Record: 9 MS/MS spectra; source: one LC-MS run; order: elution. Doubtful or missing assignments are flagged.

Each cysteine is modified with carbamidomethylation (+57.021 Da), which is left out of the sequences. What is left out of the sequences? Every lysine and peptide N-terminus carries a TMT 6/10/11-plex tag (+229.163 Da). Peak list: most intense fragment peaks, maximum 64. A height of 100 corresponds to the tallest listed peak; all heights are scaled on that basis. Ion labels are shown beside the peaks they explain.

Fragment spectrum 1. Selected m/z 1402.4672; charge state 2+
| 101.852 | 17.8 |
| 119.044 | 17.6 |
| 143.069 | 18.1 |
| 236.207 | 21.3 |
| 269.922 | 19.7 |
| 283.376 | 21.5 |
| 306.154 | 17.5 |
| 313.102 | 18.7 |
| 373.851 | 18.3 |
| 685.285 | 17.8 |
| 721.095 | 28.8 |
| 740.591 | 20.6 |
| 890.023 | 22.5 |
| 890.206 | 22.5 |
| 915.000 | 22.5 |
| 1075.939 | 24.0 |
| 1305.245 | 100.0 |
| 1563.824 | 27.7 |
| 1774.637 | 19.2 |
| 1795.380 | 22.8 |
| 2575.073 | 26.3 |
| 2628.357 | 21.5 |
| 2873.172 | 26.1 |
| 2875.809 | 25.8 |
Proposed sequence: none found

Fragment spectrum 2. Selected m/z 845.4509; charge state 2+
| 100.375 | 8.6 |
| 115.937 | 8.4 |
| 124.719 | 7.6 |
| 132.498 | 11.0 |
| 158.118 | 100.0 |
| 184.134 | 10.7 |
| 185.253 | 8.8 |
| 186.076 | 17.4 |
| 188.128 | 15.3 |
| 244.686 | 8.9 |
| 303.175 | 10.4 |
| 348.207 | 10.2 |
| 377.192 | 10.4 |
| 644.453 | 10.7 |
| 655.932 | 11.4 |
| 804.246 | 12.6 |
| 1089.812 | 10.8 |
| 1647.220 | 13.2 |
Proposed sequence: no reliable match

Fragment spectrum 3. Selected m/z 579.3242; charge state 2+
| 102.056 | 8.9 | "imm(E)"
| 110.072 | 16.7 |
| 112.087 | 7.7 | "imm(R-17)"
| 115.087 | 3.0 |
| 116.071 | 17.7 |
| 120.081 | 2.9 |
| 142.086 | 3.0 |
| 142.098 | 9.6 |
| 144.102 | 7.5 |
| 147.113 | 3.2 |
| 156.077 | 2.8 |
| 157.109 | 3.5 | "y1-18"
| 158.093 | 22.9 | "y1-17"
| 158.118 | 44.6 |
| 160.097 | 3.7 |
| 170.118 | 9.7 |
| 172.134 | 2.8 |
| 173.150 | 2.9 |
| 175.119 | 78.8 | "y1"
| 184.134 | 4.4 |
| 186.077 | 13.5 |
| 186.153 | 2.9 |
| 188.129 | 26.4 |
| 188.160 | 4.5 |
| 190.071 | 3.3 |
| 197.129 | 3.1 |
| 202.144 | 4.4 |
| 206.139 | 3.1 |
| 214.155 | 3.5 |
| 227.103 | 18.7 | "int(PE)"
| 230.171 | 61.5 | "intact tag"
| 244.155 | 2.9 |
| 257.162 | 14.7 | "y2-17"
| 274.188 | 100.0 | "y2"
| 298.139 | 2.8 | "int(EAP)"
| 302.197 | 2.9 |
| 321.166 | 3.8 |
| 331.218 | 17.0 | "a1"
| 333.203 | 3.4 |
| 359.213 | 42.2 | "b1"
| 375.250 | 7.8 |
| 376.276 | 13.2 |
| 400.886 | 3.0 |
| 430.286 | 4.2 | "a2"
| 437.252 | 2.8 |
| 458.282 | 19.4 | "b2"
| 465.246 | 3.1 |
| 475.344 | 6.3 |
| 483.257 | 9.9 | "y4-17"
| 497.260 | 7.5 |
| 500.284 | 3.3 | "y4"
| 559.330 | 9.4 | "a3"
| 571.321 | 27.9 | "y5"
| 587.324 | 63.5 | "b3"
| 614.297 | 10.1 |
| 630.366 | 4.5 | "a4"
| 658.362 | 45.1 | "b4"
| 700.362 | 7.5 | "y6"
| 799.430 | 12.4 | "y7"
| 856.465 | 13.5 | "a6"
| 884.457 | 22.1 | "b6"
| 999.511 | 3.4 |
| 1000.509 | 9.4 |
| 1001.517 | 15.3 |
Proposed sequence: EVEAPEVR
Estimated confidence: 0.98
PTMs: only the fixed ones
Elemental formula: C47[13C]4H85N12[15N]O17
Bond coverage: 6 of 7
Protein's organism: Mus musculus
Stretches of unproven order: P5-E6

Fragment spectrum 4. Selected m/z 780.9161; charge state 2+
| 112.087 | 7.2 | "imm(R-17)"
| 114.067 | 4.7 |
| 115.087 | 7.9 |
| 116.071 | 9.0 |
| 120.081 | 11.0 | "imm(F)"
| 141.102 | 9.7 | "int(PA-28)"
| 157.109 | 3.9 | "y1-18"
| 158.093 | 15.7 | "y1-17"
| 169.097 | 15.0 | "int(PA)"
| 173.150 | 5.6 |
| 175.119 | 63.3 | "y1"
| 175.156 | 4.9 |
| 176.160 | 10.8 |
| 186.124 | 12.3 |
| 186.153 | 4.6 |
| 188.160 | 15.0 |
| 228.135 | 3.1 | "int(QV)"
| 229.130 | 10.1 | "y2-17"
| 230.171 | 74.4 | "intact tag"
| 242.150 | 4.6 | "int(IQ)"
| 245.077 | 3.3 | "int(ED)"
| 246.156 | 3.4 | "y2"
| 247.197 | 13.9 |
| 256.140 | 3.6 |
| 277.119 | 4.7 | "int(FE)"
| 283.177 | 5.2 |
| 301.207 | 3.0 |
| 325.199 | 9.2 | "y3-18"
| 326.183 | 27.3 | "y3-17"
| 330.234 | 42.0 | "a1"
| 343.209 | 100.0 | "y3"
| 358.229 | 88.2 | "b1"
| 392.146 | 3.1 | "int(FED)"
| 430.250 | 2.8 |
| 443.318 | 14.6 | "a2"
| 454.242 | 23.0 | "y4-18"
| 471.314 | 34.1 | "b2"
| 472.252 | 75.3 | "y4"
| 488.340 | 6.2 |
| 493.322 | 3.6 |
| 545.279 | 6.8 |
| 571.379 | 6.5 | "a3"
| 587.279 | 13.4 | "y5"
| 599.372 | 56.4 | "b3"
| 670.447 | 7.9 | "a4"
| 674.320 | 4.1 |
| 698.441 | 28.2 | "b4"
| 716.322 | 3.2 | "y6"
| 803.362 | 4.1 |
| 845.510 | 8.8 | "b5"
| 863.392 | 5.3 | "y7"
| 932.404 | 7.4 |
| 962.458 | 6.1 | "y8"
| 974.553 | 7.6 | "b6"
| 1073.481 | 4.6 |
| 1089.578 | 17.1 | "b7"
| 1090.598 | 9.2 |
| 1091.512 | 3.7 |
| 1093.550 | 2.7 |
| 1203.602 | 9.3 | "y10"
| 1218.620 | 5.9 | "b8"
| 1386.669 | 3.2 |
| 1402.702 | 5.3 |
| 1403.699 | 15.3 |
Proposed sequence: QIQVFEDEPAR
Estimated confidence: 0.99
PTMs: only the fixed ones
Elemental formula: C66[13C]4H110N17[15N]O22
Bond coverage: 10 of 10
Protein's organism: Mus musculus
Stretches of unproven order: none

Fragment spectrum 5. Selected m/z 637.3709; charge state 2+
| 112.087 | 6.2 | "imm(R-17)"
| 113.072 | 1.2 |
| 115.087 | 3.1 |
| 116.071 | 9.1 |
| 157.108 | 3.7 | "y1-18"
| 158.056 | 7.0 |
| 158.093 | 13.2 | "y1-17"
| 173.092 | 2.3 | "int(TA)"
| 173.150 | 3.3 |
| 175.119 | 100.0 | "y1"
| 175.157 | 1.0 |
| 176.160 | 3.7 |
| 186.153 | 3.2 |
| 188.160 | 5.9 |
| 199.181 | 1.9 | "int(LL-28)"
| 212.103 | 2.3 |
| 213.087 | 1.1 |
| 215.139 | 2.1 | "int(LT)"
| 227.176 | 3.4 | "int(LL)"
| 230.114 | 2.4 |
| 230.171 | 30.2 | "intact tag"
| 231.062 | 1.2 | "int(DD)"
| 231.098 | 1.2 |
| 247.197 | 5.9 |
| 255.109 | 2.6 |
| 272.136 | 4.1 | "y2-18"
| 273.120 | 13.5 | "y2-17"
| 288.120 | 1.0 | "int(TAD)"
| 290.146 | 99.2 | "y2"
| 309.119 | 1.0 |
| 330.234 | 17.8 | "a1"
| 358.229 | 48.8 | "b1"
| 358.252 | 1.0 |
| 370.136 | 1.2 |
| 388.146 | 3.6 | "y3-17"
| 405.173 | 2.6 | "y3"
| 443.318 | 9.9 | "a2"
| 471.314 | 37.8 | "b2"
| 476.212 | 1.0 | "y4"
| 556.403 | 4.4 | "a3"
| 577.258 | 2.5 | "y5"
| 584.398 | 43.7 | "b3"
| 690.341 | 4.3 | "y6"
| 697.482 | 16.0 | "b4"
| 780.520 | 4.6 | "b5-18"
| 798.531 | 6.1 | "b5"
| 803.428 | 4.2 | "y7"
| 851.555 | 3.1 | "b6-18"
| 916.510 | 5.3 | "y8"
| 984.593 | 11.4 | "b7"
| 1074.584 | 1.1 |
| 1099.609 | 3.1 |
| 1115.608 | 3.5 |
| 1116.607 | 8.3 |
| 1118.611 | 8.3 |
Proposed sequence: QLLLTADDR
Estimated confidence: 0.99
PTMs: only the fixed ones
Elemental formula: C52[13C]4H97N14[15N]O18
Bond coverage: 8 of 8
Stretches of unproven order: none

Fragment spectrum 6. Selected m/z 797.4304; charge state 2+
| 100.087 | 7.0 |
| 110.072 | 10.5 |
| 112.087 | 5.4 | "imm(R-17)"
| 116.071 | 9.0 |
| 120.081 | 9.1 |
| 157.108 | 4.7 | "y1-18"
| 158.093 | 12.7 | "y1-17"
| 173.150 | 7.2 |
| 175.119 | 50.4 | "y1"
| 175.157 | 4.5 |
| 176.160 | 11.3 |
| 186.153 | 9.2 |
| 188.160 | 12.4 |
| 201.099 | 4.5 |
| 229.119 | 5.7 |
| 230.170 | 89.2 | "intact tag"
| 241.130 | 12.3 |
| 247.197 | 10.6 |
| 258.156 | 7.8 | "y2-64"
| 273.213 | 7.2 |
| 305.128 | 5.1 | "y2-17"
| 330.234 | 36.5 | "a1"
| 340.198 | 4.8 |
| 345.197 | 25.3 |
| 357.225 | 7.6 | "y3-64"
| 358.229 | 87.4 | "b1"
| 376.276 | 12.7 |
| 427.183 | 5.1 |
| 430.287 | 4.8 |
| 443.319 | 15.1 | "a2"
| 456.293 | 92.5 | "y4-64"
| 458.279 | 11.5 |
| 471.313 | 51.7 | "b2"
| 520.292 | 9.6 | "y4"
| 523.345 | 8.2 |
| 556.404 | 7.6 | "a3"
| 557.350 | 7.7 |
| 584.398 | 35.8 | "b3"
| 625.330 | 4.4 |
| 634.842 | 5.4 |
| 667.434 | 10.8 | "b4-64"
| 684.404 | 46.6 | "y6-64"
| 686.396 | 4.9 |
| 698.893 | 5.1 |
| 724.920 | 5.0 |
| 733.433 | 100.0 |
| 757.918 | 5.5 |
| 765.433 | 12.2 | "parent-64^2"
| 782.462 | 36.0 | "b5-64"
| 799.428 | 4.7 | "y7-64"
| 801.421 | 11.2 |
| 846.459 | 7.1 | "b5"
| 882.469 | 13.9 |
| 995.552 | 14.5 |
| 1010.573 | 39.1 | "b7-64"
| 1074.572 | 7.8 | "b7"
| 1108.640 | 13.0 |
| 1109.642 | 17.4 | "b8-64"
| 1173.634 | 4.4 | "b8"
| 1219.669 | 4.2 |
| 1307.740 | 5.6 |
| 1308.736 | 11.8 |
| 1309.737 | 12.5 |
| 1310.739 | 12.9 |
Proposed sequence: QLLM[+15.9949]DLDVVM[+15.9949]R
Estimated confidence: 0.99
PTMs: oxidation on M4 and oxidation on M10
Elemental formula: C65[13C]4H121N16[15N]O21S2
Bond coverage: 7 of 10
Protein's organism: Mus musculus
Stretches of unproven order: M4-D5, L6-D7, V9-M10

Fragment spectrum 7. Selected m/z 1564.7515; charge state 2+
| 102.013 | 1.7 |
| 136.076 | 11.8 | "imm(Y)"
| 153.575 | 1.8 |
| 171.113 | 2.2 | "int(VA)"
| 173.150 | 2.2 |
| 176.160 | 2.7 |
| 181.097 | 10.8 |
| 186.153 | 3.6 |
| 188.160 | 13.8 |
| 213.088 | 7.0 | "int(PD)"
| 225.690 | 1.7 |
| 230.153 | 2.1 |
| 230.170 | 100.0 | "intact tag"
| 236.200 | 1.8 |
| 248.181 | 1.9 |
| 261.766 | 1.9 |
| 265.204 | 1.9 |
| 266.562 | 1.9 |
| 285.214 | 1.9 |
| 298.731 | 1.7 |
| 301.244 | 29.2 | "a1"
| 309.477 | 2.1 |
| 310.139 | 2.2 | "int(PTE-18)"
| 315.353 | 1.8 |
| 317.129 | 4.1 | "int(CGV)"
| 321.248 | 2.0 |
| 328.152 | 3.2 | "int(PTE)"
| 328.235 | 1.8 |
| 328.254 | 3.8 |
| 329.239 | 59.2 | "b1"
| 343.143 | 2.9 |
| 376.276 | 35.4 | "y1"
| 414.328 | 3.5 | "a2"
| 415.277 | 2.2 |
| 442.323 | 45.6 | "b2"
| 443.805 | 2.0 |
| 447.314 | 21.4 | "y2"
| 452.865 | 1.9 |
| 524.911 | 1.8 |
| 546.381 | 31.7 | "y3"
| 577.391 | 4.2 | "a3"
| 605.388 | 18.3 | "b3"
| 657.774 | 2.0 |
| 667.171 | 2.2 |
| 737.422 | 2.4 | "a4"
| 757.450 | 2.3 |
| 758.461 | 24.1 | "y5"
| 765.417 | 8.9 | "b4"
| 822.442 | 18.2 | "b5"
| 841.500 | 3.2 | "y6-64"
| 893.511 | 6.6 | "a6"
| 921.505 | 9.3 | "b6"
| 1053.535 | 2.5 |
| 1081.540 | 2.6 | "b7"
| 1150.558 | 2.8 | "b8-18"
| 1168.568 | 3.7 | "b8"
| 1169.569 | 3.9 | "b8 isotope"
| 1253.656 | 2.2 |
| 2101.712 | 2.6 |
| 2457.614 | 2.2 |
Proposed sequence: VLYCGVCSLPTEYCEYM[+15.9949]PDVAK
Estimated confidence: 0.99
PTMs: oxidation on M17
Elemental formula: C132[13C]8H216N28[15N]2O42S4
Bond coverage: 12 of 21
Protein's organism: Mus musculus
Stretches of unproven order: L9-M17, P18-D19

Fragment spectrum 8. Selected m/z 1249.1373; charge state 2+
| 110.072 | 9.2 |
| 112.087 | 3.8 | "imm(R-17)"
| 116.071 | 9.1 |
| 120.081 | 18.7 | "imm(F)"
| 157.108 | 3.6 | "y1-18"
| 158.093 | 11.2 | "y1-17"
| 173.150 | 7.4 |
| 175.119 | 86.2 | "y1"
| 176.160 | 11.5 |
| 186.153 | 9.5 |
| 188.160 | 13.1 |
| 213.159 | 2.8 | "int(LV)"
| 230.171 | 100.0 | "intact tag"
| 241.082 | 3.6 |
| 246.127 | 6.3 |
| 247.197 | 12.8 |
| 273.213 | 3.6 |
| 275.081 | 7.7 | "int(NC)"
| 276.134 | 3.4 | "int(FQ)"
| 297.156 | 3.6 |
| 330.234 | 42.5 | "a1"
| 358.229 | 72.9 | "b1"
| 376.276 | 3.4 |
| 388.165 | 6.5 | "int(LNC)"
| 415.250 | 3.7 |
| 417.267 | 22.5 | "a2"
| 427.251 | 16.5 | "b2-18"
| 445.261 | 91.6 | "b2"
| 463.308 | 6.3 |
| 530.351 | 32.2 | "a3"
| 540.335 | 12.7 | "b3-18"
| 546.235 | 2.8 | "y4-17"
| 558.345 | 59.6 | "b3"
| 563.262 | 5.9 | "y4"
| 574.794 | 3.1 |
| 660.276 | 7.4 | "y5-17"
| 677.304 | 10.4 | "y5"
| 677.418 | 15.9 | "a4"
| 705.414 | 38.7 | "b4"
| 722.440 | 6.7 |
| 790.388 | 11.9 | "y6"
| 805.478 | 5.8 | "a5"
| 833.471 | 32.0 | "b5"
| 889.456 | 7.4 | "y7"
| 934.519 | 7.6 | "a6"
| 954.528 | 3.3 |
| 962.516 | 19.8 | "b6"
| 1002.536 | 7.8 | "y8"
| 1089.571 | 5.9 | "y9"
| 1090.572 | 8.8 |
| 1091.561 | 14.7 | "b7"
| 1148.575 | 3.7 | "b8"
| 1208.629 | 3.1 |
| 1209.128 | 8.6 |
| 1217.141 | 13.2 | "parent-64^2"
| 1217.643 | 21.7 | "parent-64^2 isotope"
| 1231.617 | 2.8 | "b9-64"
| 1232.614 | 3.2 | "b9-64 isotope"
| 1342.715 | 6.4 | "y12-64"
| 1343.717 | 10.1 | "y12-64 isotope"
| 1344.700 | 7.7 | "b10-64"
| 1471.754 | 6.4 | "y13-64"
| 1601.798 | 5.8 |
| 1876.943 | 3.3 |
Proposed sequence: QSLFQEEGM[+15.9949]LSLVLNCIDR
Estimated confidence: 0.99
PTMs: oxidation on M9
Elemental formula: C104[13C]4H178N27[15N]O35S2
Bond coverage: 15 of 18
Protein's organism: Mus musculus
Stretches of unproven order: M9-L10, C16-D18

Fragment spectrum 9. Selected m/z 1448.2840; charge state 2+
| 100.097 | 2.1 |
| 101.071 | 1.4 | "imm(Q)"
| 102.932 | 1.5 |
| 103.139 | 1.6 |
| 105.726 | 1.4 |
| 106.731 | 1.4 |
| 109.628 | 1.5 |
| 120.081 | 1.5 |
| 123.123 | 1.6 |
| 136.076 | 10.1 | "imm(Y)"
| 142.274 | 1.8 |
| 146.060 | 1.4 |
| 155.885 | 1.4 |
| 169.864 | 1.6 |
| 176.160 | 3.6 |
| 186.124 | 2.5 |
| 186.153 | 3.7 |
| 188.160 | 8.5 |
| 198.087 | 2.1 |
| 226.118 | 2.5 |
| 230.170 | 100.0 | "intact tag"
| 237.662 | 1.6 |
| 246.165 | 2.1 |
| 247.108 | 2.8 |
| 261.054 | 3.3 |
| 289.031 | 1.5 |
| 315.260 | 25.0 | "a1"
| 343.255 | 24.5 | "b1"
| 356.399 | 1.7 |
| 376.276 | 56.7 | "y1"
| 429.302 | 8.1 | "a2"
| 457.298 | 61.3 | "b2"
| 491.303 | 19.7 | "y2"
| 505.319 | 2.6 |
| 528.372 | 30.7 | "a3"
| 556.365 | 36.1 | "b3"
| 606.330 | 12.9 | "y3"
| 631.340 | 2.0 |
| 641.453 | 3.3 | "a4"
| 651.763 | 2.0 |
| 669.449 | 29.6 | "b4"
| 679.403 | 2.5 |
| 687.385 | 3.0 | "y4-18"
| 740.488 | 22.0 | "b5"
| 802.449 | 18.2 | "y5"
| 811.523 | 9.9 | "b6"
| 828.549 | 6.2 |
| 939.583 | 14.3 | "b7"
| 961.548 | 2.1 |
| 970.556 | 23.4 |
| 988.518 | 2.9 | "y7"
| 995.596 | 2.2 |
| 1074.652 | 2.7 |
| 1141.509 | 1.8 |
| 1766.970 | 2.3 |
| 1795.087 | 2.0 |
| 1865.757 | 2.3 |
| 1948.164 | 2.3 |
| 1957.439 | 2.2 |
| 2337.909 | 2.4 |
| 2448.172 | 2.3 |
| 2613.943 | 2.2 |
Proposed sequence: INVLAAQYQSLLNSYGEPVDDK
Estimated confidence: 0.99
PTMs: only the fixed ones
Elemental formula: C124[13C]8H209N29[15N]2O41
Bond coverage: 12 of 21
Protein's organism: Mus musculus
Stretches of unproven order: Y8-Y15, G16-E17, P18-V19

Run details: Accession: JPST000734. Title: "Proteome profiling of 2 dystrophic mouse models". The sample originates from Mus musculus. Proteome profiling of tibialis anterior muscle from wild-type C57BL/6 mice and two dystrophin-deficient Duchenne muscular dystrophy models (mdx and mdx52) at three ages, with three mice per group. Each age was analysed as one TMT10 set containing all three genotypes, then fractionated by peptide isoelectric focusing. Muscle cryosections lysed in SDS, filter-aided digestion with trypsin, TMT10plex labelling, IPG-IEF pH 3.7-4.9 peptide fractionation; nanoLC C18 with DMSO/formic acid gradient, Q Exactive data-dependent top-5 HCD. Experimental condition: strain: C57BL/6 background; material: tibialis anterior muscle; health: mixed: healthy and Duchenne muscular dystrophy models; time: 80 weeks of age; multiplexed genotypes: wild type, mdx, mdx52 (3 mice each); fraction: IEF fraction 29. The enzyme used for digestion was trypsin. Spectra were recorded on Q Exactive using HCD fragmentation.